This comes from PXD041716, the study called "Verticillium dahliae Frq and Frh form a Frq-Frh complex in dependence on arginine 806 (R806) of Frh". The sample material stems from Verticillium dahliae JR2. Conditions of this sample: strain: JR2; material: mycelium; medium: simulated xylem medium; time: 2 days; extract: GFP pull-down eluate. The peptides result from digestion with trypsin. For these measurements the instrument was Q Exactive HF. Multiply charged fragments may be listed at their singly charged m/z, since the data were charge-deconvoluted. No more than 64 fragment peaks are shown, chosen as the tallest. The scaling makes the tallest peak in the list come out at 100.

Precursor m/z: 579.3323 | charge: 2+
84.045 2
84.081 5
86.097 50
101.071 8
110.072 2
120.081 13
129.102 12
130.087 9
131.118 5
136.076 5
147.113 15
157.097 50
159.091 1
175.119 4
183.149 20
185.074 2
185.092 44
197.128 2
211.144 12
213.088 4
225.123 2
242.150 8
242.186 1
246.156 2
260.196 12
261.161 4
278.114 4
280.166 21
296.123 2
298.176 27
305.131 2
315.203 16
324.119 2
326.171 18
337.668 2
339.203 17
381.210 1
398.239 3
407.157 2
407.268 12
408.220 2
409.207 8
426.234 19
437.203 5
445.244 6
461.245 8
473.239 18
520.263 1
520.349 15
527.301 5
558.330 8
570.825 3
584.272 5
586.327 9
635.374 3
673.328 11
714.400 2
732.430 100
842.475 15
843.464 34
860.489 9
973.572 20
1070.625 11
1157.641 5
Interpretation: SPLQPDLFLK
Estimated confidence: 99%
Modifications: none; Elemental formula: C55H88N12O15; Explained intensity: 86%; Backbone bonds with an ion: 9 of 9; Measured neutral mass: 1156.650 Da; Order not fixed by the main ion series: none
What each peak is: 147.113 (y1+); 260.196 (y2+); 407.268 (y3+); 520.349 (y4+); 635.374 (y5+); 732.430 (y6+); 860.489 (y7+); 973.572 (y8+); 1070.625 (y9+); 185.092 (b2+); 298.176 (b3+); 426.234 (b4+); 129.102 (y1-H2O+); 130.087 (y1-NH3+); 242.186 (y2-H2O+); 842.475 (y7-H2O+); 843.464 (y7-NH3+); 527.301 (y9-NH3++); 280.166 (b3-H2O+); 408.220 (b4-H2O+); 409.207 (b4-NH3+); 157.097 (a2+); 398.239 (a4+); 570.825 (precursor-NH3++); 183.149 (PL-CO internal); 211.144 (PL internal); 213.088 (PD internal); 242.150 (LQ internal); 261.161 (LF internal); 326.171 (PDL internal); 339.203 (PLQ internal); 473.239 (PDLF internal); 586.327 (PDLFL internal); 84.045 (immonium Q-NH3); 84.081 (immonium K-NH3); 86.097 (immonium L/I); 101.071 (immonium Q); 120.081 (immonium F)